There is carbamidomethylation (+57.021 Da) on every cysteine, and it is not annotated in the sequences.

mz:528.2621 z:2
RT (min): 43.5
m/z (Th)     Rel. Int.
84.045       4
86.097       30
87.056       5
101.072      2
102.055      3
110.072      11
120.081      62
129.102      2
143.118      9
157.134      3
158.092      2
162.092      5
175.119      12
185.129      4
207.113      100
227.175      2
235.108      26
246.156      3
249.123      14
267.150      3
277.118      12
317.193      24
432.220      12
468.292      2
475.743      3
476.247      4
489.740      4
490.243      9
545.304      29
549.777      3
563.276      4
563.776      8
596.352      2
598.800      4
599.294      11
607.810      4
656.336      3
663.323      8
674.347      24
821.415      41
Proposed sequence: SFFELDAAR - 99%
Elemental formula: C48H70N12O15
Calculated mass: 1054.5084 Da
Mass error: +1.2 ppm
Matched intensity: 78%
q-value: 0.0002
Protein match: Soluble lytic murein transglycosylase SdpA (sdpA, A0A0H3C7P1)
Neutral mass: 1054.510 Da
Order taken from the database: S1-F2
Marked peaks:
- 175.119: y1
- 246.156: y2
- 317.193: y3
- 432.220: y4
- 545.304: y5
- 674.347: y6
- 821.415: y7
- 235.108: b2
- 158.092: y1-NH3
- 656.336: y6-H2O
- 475.743: y8-H2O 2+
- 207.113: a2
- 249.123: internal-FE-CO
- 277.118: internal-FE
- 84.045: imm E-H2O
- 86.097: imm L/I
- 102.055: imm E
- 120.081: imm F

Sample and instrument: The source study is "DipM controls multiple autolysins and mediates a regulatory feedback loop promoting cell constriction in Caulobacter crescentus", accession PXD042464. Source organism: Caulobacter vibrioides. Conditions of this sample: strain: NA1000 derivative; material: cells; extract: anti-FLAG co-immunoprecipitation after formaldehyde crosslinking. Cleavage enzyme: trypsin. The spectra come from Q Exactive Plus, and fragmentation was by HCD.